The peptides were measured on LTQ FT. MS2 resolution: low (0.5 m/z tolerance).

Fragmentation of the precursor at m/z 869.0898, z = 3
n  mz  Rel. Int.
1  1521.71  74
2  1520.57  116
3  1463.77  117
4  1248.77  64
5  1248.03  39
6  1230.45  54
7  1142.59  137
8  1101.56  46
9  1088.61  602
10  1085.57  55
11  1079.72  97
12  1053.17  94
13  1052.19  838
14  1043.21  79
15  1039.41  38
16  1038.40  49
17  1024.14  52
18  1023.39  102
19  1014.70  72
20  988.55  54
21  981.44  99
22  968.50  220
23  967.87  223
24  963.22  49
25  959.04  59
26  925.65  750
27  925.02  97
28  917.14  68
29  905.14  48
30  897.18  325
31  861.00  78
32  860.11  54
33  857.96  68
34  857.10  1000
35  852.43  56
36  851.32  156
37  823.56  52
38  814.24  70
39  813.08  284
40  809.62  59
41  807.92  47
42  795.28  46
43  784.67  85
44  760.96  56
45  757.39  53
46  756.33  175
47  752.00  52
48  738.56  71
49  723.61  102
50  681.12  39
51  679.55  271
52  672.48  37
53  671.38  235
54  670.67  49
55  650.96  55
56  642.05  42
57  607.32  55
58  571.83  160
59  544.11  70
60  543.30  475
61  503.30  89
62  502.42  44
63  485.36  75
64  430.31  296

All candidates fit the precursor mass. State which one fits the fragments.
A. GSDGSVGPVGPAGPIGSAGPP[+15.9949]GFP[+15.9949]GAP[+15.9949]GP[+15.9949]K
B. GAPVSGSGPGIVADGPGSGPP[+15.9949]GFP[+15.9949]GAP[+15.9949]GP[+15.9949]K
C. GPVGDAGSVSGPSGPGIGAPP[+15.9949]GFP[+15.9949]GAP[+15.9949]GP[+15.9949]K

Answer A: GSDGSVGPVGPAGPIGSAGPP[+15.9949]GFP[+15.9949]GAP[+15.9949]GP[+15.9949]K.

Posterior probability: 85%
Not ruled out: GSDGSVGPVGPAGPIGSAGP[+15.9949]PGFP[+15.9949]GAP[+15.9949]GP[+15.9949]K - 10%
Interpreted peaks under the best match: 857.10 b21-18^2; 1052.19 y24^2; 925.65 y21^2; 1088.61 b26^2; 543.30 y11^2; 897.18 y20^2; 430.31 y4; 813.08 y18^2; 679.55 y15^2; 671.38 y7; 967.87 b23^2; 756.33 b9; 571.83 y12^2; 1142.59 y12; 1463.77 b18; 1023.39 y23^2; 723.61 b18-18^2; 981.44 b12; 1079.72 b26-18^2; 503.30 b6; 784.67 y17^2; 1014.70 y23-18^2; 1248.77 b15; 959.04 b23-18^2; 809.62 b20^2; 760.96 b19^2; 607.32 y13^2; 650.96 y14^2; 1085.57 y11; 988.55 y10; 757.39 b9 M+1; 752.00 b19-18^2; 1038.40 b13; 1101.56 y25^2; 1039.41 b13 M+1; 672.48 y7 M+1